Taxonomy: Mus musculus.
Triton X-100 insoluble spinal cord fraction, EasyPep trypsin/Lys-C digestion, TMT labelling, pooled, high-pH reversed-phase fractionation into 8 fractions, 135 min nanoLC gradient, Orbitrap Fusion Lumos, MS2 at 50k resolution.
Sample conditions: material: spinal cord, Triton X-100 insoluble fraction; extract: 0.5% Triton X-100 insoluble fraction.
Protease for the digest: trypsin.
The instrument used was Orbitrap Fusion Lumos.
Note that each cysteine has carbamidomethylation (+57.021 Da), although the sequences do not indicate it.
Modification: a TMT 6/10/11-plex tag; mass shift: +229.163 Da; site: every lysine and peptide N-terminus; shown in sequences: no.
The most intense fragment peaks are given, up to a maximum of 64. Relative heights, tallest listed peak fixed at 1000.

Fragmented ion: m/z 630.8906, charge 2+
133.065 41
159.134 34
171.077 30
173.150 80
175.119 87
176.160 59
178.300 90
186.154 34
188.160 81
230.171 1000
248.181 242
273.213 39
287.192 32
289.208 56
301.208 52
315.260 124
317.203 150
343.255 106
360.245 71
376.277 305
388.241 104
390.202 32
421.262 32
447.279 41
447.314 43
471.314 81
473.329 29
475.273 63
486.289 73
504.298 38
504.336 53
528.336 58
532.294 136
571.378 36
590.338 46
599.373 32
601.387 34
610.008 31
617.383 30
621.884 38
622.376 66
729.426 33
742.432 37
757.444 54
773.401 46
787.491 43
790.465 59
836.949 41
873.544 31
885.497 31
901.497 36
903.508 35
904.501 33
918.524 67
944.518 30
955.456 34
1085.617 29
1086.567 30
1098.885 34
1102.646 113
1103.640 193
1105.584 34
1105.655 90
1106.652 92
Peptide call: LQGTQGAK
Confidence: 98%
Chemical formula: C49[13C]8H99N13[15N]2O16 | Mass error: +5.0 ppm | Bonds covered: 6 of 7 | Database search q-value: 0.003 | Protein: Serine/threonine-protein phosphatase 2A 56 kDa regulatory subunit beta isoform (Ppp2r5b, Q6PD28) | Residues: 472-479 | Species: Mus musculus
Assignments: 376.277 is y1; 447.314 is y2; 504.336 is y3; 790.465 is y6; 918.524 is y7; 343.255 is b1; 471.314 is b2; 528.336 is b3; 757.444 is b5; 885.497 is b7; 901.497 is y7-NH3; 315.260 is a1; 621.884 is precursor-H2O++; 622.376 is precursor-NH3++; 230.171 is cleaved tag